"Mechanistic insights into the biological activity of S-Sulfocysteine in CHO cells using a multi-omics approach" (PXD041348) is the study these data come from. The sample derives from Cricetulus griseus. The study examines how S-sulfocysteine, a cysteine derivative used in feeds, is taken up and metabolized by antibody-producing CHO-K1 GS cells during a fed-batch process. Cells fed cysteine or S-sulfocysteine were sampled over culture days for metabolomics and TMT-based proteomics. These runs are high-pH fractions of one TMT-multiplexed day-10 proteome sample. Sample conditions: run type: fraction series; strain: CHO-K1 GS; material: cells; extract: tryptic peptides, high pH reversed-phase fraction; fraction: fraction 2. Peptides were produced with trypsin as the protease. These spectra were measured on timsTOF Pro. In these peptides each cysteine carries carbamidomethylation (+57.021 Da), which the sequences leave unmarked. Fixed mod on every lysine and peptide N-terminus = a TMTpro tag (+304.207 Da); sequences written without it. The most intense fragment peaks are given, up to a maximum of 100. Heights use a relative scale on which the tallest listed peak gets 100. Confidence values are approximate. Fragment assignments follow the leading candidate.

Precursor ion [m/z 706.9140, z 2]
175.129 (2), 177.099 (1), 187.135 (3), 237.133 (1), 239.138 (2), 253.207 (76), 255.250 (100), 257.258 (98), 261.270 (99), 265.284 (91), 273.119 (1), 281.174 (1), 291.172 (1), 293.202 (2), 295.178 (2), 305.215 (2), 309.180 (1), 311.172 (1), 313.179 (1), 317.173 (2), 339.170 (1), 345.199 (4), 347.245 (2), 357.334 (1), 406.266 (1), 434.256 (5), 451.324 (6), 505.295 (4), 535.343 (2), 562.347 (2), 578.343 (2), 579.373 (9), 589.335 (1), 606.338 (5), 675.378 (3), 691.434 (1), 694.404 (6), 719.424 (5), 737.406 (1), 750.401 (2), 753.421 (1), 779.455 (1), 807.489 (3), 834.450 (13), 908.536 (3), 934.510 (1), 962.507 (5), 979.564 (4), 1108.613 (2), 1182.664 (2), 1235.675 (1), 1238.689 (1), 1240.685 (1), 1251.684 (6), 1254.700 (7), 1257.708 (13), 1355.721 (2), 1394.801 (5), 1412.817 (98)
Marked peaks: 451.32: y1; 579.37: y2; 694.40: y3; 807.49: y4; 908.54: y5; 979.56: y6; 434.26: b1; 505.30: b2; 606.34: b3; 719.42: b4; 834.45: b5; 962.51: b6; 562.35: y2-NH3; 406.27: a1; 578.34: a3; 691.43: a4; 934.51: a6; 1412.82: prec; 305.22: intact tag
Interpretation: EATLDQK
Confidence in the match: fairly confident, 90%
Matched intensity: 24%; Neutral mass: 1411.813 Da